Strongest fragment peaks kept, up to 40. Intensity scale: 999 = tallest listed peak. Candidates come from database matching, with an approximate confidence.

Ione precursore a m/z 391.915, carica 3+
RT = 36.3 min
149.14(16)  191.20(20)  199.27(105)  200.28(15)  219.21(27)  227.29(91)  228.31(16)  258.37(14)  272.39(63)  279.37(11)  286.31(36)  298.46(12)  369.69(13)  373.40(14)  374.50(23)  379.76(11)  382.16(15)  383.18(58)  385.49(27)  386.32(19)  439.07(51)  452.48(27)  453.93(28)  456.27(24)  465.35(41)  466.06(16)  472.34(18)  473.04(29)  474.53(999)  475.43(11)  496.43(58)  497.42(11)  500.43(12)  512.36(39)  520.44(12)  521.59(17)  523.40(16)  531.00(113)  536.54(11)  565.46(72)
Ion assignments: no assignments
Possible sequences: none found
Measured neutral mass: 1172.723 Da

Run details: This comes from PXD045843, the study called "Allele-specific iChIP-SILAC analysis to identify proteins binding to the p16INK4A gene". In terms of species, the sample is from Homo sapiens. Insertional ChIP (iChIP) was used to identify proteins binding to the p16INK4A gene in the human colon cancer cell line HCT116. A LexA-binding element was knocked into the p16INK4A promoter, a 3xFLAG-tagged LexA DNA-binding domain was expressed, and heavy and light SILAC-labelled cells were mixed, immunoprecipitated with anti-FLAG and analysed by LC-MS/MS. Experimental condition: strain: HCT116; material: cells; treatment: anti-FLAG immunoprecipitation (iChIP of p16INK4A locus). Protein cleavage by trypsin. Instrument: LTQ Orbitrap Velos, CID. Fragment m/z values are accurate only to about 0.5.